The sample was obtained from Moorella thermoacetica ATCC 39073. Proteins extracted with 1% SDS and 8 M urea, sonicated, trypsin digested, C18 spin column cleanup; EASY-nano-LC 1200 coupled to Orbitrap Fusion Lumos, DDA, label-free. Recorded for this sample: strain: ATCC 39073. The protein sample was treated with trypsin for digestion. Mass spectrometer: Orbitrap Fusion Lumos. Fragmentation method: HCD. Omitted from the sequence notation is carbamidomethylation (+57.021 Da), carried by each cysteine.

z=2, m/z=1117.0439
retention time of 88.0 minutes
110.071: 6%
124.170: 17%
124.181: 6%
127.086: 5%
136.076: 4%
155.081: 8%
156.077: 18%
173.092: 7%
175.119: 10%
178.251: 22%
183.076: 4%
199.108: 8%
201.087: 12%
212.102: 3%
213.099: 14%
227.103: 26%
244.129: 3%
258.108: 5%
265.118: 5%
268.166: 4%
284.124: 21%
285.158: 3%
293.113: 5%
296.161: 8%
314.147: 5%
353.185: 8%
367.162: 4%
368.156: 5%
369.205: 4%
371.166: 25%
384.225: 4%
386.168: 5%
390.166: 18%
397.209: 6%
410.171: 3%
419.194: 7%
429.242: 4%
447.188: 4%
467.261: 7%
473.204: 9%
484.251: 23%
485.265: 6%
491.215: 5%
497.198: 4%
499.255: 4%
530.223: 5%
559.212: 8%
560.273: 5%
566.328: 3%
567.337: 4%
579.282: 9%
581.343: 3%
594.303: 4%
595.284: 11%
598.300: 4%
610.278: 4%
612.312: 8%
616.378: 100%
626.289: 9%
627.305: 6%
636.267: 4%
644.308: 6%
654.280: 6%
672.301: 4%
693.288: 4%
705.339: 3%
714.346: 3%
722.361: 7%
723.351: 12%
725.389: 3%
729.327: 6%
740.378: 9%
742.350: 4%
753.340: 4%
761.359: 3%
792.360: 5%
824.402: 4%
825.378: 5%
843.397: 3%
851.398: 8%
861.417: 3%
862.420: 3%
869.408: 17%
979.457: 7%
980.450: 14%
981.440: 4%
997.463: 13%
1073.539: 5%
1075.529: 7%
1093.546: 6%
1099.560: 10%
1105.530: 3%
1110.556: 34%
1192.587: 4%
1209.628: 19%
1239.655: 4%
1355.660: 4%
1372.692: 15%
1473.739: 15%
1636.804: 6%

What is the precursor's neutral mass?
2232.073 Da, the result of (m/z minus 1.00728) times 2.

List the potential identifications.
EALGPEYTYVLQEQQLGTGH
Confidence in the match: very strong

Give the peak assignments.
{"immonium H": 110.071, "internal GP-28": 127.086, "immonium Y": 136.076, "internal GP": 155.081, "y1": 156.077, "a2": 173.092, "b2-18": 183.076, "internal PE-28": 199.108, "b2": 201.087, "y2": 213.099, "internal PE": 227.103, "internal QE": 258.108, "internal YT": 265.118, "internal LGP": 268.166, "internal GPE": 284.124, "internal EY": 293.113, "b3-18": 296.161, "y3": 314.147, "b4-18": 353.185, "internal QEQ-18": 368.156, "y4": 371.166, "internal QEQ": 386.168, "internal PEY": 390.166, "internal LGPE": 397.209, "internal GPEY": 447.188, "y5": 484.251, "internal PEYT": 491.215, "internal LQEQ": 499.255, "b6-18": 579.282, "y6-18": 594.303, "y6-17": 595.284, "y6": 612.312, "internal PEYTY": 654.280, "y7-18": 722.361, "y7-17": 723.351, "y7": 740.378, "b7-18": 742.350, "b8-18": 843.397, "y8-18": 851.398, "y8": 869.408, "y9-18": 979.457, "y9-17": 980.450, "y9": 997.463, "y10-17": 1093.546, "b10-18": 1105.530, "y10": 1110.556, "y11-17": 1192.587, "y11": 1209.628, "y12-17": 1355.660, "y12": 1372.692, "y13": 1473.739, "y14": 1636.804}

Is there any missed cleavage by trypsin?
No missed cleavages.

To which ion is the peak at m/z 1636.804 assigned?
At m/z 1636.804: y14, corresponding to the last 14 residues (YTYVLQEQQLGTGH), charge 1+.

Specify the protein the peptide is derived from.
Bifunctional protein GlmU (glmU, Q2RMC5), residues 62 to 81 (not unique: other genes encoding it, 1).

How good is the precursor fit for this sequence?
With a calculated m/z of 1117.0422, the error comes to +1.5 ppm.